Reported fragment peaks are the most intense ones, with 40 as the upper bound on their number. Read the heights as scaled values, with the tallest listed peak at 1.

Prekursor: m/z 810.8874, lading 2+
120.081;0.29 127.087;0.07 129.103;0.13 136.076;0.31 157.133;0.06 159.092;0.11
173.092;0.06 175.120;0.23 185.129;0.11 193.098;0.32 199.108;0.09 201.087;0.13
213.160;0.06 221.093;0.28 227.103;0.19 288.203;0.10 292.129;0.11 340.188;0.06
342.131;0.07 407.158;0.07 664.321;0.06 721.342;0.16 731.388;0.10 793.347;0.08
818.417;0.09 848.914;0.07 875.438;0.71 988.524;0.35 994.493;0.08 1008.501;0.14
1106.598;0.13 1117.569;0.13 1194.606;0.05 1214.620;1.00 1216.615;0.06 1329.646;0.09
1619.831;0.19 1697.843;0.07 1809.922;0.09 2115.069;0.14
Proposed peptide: GYADPEIGSWLQER
Match probability: 0.99
Theoretical neutral mass: 1619.7580 Da; Matched intensity: 65%; Backbone bonds with an ion: 9 of 13; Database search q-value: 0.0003; Protein match: Ribosomal RNA small subunit methyltransferase J (rsmJ, A0A330G996); Protein positions: 147-160; Precursor neutral mass: 1619.760 Da
Annotated peaks:
  1214.62 y10
  875.44 y7
  988.52 y8
  193.10 a2
  136.08 immonium Y
  221.09 b2
  175.12 y1
  227.10 internal-PE
  1117.57 y9
  292.13 b3
  159.09 immonium W
  731.39 y5
  1329.65 y11
  818.42 y6
  199.11 internal-PE-28
  407.16 b4
  342.13 internal-DPE
  340.19 internal-PEI

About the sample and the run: Sample organism: Enterobacter cloacae. Sample conditions: strain: ATCC 23355; material: cell lysate; extract: streptavidin enrichment of click-labelled proteins. For digestion, trypsin was used. The measurements were made on Q Exactive Plus. Fragment m/z values are singly charged equivalents where a charge could be assigned, and as recorded otherwise.